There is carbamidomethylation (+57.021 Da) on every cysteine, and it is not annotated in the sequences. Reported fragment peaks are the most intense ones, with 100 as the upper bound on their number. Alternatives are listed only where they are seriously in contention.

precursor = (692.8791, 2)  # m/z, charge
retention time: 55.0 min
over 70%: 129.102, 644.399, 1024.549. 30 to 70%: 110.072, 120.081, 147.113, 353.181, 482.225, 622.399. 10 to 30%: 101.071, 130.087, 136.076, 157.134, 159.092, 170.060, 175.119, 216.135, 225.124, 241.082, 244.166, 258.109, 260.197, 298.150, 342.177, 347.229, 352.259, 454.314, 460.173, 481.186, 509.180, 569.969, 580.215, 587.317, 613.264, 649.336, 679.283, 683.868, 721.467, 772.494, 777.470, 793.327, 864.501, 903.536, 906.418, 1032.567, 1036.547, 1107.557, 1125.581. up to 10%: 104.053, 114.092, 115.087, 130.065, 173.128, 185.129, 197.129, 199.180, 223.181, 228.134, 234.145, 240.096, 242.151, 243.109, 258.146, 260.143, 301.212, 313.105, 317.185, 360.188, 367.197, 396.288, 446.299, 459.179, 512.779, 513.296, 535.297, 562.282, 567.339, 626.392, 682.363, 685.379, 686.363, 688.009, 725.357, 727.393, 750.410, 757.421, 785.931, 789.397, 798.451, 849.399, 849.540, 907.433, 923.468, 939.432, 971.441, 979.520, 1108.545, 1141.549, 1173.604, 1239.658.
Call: [Gln->pyro-Glu]-QLQEMKPTVSLK (0.99)
PTMs: cyclisation to pyroglutamate on the N-terminus
Elemental formula: C61H105N15O19S
Theoretical neutral mass: 1383.7432 Da
Precursor mass error: +0.3 ppm
Protein's organism: Homo sapiens
Measured neutral mass: 1383.744 Da
Order taken from the database: Q1-L2, P7-T8
Labelled peaks: 129.102 = y1-H2O+ | 644.399 = y6+ | 482.225 = b4+ | 353.181 = b3+ | 147.113 = y1+ | 130.087 = y1-NH3+ | 903.536 = y8+ | 101.071 = imm. Q | 772.494 = y7+ | 347.229 = y3+ | 260.197 = y2+ | 1107.557 = b10-H2O+ | 613.264 = b5+ | 225.124 = b2+ | 683.868 = precursor-H2O++ | 446.299 = y4+ | 1108.545 = b10-NH3+ | 626.392 = y6-H2O+ | 197.129 = a2+ | 104.053 = imm. M

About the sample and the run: The biological material was derived from Homo sapiens. Experimental condition: strain: U2OS; treatment: hydroxyurea; time: 24 h; extract: His10-SUMO-2 conjugate purification (denaturing). Digestion protease: trypsin. Precursors were fragmented using HCD.